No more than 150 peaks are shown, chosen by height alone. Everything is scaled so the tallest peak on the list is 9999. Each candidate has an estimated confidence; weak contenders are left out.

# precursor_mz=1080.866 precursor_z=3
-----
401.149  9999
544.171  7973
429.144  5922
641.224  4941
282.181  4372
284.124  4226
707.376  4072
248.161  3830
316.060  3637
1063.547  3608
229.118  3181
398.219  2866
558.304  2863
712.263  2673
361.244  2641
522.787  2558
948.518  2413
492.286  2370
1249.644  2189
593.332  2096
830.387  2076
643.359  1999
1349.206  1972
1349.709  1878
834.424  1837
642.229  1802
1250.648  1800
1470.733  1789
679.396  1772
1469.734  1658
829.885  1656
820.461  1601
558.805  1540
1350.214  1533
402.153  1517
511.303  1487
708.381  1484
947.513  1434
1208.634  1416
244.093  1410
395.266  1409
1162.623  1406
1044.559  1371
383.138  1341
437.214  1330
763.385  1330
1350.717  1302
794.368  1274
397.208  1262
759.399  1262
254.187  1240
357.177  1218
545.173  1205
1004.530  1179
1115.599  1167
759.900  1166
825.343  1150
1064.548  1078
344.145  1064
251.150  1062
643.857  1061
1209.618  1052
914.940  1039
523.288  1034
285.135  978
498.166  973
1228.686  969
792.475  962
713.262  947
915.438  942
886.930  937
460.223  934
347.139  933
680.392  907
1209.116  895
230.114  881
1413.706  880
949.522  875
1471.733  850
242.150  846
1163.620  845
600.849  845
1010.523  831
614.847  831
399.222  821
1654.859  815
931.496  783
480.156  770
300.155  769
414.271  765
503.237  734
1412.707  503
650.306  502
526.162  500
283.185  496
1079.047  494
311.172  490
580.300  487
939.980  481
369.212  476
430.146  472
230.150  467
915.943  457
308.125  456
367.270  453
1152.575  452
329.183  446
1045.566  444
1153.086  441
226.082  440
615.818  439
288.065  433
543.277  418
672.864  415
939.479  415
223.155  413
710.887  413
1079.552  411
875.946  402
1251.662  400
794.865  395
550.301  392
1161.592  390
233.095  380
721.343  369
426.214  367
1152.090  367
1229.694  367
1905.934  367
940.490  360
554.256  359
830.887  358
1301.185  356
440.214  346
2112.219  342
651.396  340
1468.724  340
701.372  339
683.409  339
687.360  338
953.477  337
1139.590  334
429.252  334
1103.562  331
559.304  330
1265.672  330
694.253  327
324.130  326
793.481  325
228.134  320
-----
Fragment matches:
223.155	internal HL-CO
228.134	internal IN
229.118	internal DI
230.150	y2-H2O
233.095	internal TM
242.150	internal QI
244.093	internal DQ
248.161	y2
251.150	internal HL
282.181	internal PAI
283.185	internal PAI isotope
284.124	internal DPA
285.135	internal FH
288.065	a3
300.155	internal DAL
308.125	internal GYS
311.172	internal INT-H2O
316.060	b3
324.130	internal HDA
329.183	internal INT
344.145	internal DID
347.139	internal NTM
357.177	internal DQI
361.244	y3
395.266	internal PAII
397.208	internal IDPA
398.219	internal IFH
399.222	internal IFH isotope
401.149	a4
402.153	a4 isotope
429.144	b4
430.146	b4 isotope
437.214	internal LHDA
460.223	internal INTM
492.286	y4
503.237	internal HLHD
511.303	internal IIFH
526.162	b5-H2O
544.171	b5
545.173	b5 isotope
593.332	y5
641.224	b6
642.229	b6 isotope
679.396	internal PAIIFH
694.253	b7-H2O
707.376	y6
708.381	y6 isotope
712.263	b7
713.262	b7 isotope
794.368	b14 2+
794.865	b14 2+ isotope
820.461	y7
825.343	b8
829.885	b15 2+
830.387	b15 2+ isotope
830.887	b15 2+ 2nd isotope
875.946	y16-H2O 2+
914.940	b17 2+
915.438	b17 2+ isotope
915.943	b17 2+ 2nd isotope
931.496	y8-NH3
948.518	y8
949.522	y8 isotope
953.477	y17 2+
1063.547	y9
1064.548	y9 isotope
1152.090	y20 2+
1162.623	y10
1163.620	y10 isotope
1249.644	y11
1250.648	y11 isotope
1251.662	y11 2nd isotope
1349.206	y24 2+
1349.709	y24 2+ isotope
1350.214	y24 2+ 2nd isotope
1350.717	y24 2+ 3rd isotope
1412.707	y12
1469.734	y13
1470.733	y13 isotope
1471.733	y13 2nd isotope
1905.934	y17
Peptide: C(+39.99)GDIDPAIIFHLHDALGYSVDQINTMLTK
Conf.: favoured, 70%
Runners-up: none in contention

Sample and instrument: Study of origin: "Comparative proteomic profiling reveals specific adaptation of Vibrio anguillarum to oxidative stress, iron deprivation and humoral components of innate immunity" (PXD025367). Sample: Vibrio anguillarum. The enzyme used for digestion was trypsin. Tandem mass spectra were obtained on Q Exactive by means of HCD fragmentation.